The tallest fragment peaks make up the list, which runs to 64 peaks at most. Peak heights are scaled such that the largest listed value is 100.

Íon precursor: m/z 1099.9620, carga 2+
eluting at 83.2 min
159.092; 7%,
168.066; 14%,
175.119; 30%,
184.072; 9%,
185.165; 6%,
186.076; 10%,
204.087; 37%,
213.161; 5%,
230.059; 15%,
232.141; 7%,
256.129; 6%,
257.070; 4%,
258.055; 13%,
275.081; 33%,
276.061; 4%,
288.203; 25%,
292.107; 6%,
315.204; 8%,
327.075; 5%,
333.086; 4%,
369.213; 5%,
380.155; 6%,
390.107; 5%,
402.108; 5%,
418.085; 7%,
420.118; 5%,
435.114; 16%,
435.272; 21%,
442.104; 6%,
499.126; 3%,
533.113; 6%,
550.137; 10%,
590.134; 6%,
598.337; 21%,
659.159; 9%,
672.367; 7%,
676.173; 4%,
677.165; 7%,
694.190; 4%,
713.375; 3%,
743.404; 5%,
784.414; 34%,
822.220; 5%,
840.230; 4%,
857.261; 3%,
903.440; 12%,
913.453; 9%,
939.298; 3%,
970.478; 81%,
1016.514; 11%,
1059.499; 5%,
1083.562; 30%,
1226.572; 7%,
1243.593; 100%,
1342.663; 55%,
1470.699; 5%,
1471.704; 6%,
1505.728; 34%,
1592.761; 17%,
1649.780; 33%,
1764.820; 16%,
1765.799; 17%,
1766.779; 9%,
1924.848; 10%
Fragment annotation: [(159.092, "imm(W)"), (175.119, "y1"), (257.070, "b2-H2O"), (258.055, "b2-NH3"), (275.081, "b2"), (288.203, "y2"), (333.086, "int C(+57.02)DG"), (390.107, "int NC(+57.02)D"), (418.085, "b3-NH3"), (420.118, "int C(+57.02)DGS"), (435.114, "b3"), (435.272, "y3"), (533.113, "b4-NH3"), (550.137, "b4"), (590.134, "b5-NH3"), (598.337, "y4"), (677.165, "b6-NH3"), (694.190, "b6"), (784.414, "y5"), (840.230, "b7-NH3"), (857.261, "b7"), (913.453, "y6"), (939.298, "b8-NH3"), (970.478, "y7"), (1083.562, "y8"), (1226.572, "y9-NH3"), (1243.593, "y9"), (1342.663, "y10"), (1505.728, "y11"), (1592.761, "y12"), (1649.780, "y13"), (1764.820, "y14"), (1924.848, "y15")]
Proposed sequence: C(+57.02)NC(+57.02)DGSYVC(+57.02)IGEWYFIR (prob. 0.99)
Modifications: carbamidomethylation on C1, carbamidomethylation on C3 and carbamidomethylation on C9 | Chemical formula: C96H135N25O29S3 | Error: +3.4 ppm | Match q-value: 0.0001 | Protein: Uncharacterized protein (DPMN_031324, A0A9D4RH80) | Measured neutral mass: 2197.909 Da

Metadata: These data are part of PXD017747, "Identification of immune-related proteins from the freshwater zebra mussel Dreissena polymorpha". The sample was taken from Dreissena polymorpha. Digestion of the proteins employed trypsin. Data acquired on Q Exactive HF.